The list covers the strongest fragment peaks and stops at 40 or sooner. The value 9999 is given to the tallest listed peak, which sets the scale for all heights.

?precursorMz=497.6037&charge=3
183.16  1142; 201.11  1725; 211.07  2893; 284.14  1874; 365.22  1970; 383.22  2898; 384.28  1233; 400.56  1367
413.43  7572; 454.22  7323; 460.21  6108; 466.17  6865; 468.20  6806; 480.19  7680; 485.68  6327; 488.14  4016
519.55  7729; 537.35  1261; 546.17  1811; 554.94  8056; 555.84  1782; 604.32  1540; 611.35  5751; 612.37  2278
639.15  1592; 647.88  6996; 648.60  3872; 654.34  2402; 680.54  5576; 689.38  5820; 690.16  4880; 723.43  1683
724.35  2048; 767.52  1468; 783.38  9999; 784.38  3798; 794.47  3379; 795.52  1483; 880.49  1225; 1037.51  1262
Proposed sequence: (+26)-IGSVAPDTINNHVK
Confidence: 0.70
Ions assigned: 284.14 b3 | 365.22 b4-H2O or y3-H2O | 383.22 y3 or b4 | 413.43 y7 2+ | 454.22 b5 | 480.19 y4-NH3 | 519.55 y9 2+ | 554.94 y10 2+ or b11 2+ | 604.32 y11 2+ | 611.35 y5 | 612.37 y5 13C | 647.88 y12 2+ | 724.35 y6 | 767.52 b8 | 880.49 b9 | 1037.51 y9

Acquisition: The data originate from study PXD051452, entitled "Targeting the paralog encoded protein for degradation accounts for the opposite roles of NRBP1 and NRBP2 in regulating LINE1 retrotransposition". This one is from Homo sapiens. The sample: strain: MCF-7; material: cells; extract: immunoprecipitate, in-gel trypsin digest. The proteins underwent trypsin digestion. Fragment tolerance: 0.5 m/z.